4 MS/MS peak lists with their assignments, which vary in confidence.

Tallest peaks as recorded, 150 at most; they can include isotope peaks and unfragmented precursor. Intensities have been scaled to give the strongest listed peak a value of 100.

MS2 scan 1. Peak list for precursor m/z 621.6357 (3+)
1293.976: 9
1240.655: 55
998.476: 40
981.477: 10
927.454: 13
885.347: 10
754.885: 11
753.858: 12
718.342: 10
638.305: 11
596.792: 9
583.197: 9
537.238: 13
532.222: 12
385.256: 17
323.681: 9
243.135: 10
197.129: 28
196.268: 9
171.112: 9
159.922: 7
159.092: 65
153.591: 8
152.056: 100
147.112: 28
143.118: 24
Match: AVWAGWGHASENPDLPR - highly likely
Backbone bonds with an ion: 7 of 16
Observed mass: 1861.885 Da
Peptide ends: one end was not made by the enzyme
Fragment ions: 159.092 imm W | 998.476 y9 | 143.118 a2 | 385.256 y3 | 927.454 y8 | 753.858 y14++ | 718.342 y13++ | 981.477 y9-NH3 | 596.792 y11++ | 171.112 b2

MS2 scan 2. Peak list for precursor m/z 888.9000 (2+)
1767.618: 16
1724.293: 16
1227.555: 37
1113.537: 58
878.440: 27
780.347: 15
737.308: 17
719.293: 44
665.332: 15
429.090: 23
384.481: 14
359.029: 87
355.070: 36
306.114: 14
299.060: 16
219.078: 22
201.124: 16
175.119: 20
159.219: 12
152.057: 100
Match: AM[Oxidation]SIMNSFVN[Deamidated]DVFER - highly likely
Backbone bonds with an ion: 7 of 14
Observed mass: 1775.785 Da
Fragment ions: 1113.537 y9 | 1227.555 y10 | 219.078 b2 | 175.119 y1 | 665.332 y5 | 780.347 y6 | 306.114 b3

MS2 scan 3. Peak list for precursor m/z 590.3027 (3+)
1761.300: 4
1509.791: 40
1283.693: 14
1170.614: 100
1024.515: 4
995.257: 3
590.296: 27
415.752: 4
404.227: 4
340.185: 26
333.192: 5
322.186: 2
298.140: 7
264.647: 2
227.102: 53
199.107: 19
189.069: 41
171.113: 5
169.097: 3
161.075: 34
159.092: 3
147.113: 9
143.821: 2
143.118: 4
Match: GMAPELPEDLYH[Carbamidomethyl]LVK - less likely
Observed mass: 1767.886 Da
Fragment ions: 1170.614 y9 | 227.102 internal PE | 189.069 b2 | 1509.791 y12 | 161.075 a2 | 340.185 internal PEL | 199.107 internal PE-CO | 1283.693 y10 | 147.113 y1 | 298.140 internal APE | 169.097 internal AP

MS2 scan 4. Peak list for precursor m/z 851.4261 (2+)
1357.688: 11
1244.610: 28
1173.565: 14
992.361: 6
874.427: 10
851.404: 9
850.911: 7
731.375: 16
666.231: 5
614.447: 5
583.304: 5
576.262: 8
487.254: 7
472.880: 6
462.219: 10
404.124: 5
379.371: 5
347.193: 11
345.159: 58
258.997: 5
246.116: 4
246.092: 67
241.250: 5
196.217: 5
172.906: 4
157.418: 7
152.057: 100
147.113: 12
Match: MNVLADALNAINN[Deamidated]AEK - highly likely
Backbone bonds with an ion: 9 of 15
Observed mass: 1700.838 Da
Fragment ions: 246.092 b2 | 345.159 b3 | 1244.610 y12 | 1173.565 y11 | 147.113 y1 | 1357.688 y13 | 347.193 y3 | 874.427 y8 | 462.219 y4 | 576.262 y5

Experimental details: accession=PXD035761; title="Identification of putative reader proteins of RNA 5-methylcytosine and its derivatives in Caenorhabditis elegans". Organism: Caenorhabditis elegans. The proteins had been digested by trypsin. Instrument for these spectra: Q Exactive. Processing: isotope clusters collapsed and converted to charge 1; other peaks left as measured.